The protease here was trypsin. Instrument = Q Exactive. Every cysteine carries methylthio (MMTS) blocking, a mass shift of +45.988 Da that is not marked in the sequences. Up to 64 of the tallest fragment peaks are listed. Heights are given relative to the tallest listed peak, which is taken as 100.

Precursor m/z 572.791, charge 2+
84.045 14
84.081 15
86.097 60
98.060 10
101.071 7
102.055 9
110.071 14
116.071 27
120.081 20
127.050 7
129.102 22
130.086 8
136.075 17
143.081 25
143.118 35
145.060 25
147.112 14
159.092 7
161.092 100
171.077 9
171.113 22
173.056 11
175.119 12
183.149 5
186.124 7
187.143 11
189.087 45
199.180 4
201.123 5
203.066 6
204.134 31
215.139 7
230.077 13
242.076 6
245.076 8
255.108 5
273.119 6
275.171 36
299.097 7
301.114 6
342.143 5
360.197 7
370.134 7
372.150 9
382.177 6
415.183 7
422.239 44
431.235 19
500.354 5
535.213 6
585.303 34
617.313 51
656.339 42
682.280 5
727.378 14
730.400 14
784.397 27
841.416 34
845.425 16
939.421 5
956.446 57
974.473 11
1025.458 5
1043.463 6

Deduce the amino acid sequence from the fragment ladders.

Precursor m/z = 572.791, charge = 2+, neutral mass = 1143.567 Da.

The y-ion series, read from the C-terminus, with a start of 19.018 (water plus a proton):
y1 175.119: +156.101 = R
y3 360.197: +185.078 = a gap (could be A + N, or G + Q, in either order)
y4 431.235: +71.038 = A
y5 617.313: +186.078 = W
y6 730.400: +113.087 = L/I
y7 845.425: +115.025 = D
y8 974.473: +129.048 = E
Going from the last y ion to the whole peptide (MH+): 170.10 = a gap (could be A + V, or G + L/I, in either order)

Series: b; read from: N-terminus; start: a proton (1.007):
b2 171.113: +170.106 = a gap (could be A + V, or G + L/I, in either order)
b4 415.183: +244.070 = a gap (could be D + E, or M(+15.99) + P, in either order)

Partial sequence: <170.106>EDLWA<185.078>R. Leu and Ile weigh the same, so both are written L.

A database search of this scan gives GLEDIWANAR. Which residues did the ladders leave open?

GL weighs 170.106, for the gap of 170.106.
NA weighs 185.080, for the gap of 185.078.
Peptide mass: 1143.567 Da (calculated).

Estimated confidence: 99%
Identified fragments:
- 86.10: immonium L/I
- 956.45: y8-H2O
- 617.31: y5
- 143.12: a2
- 171.11: b2
- 431.24: y4
- 845.43: y7
- 730.40: y6
- 84.05: immonium E-H2O
- 175.12: y1
- 974.47: y8
- 102.06: immonium E
- 415.18: b4
- 360.20: y3
- 159.09: immonium W